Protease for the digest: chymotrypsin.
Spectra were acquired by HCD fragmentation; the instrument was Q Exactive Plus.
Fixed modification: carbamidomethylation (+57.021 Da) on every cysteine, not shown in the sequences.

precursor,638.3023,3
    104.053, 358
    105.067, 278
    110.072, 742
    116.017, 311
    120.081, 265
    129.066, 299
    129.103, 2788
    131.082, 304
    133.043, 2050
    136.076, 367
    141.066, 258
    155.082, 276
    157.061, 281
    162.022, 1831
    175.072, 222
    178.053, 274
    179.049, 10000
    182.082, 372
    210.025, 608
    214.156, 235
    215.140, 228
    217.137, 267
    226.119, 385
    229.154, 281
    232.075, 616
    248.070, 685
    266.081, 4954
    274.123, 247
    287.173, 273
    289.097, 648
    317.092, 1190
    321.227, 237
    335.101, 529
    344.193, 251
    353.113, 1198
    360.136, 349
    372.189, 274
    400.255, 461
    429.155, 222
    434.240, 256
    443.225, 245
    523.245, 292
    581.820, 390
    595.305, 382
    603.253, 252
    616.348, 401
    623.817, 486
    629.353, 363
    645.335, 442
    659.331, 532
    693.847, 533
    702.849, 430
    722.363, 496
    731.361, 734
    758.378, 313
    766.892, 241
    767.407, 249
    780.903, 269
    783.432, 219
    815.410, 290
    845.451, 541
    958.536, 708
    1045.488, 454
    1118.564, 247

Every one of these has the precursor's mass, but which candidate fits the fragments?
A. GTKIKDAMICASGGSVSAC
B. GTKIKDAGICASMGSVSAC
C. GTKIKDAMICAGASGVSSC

Candidate C, GTKIKDAMICAGASGVSSC. Matches among the b and y ions: 7 for A, 3 for B and 14 for C.

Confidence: 99%
Identified fragments:
104.053,M immonium
129.066,int(AG)
131.082,a2
133.043,C(cam) immonium
141.066,b2-18
157.061,int(SS-18)
175.072,int(SS)
179.049,y1
232.075,int(CA)
248.070,y2-18
266.081,y2
274.123,int(IC)
287.173,b3
289.097,int(CAG)
335.101,y3-18
353.113,y3
400.255,b4
595.305,b11(2+)
623.817,b12(2+)
659.331,b13(2+)
693.847,b14-18(2+)
702.849,b14(2+)
722.363,b15-18(2+)
731.361,b15(2+)
780.903,b16(2+)
815.410,b17-18(2+)
845.451,b8
958.536,b9
1118.564,b10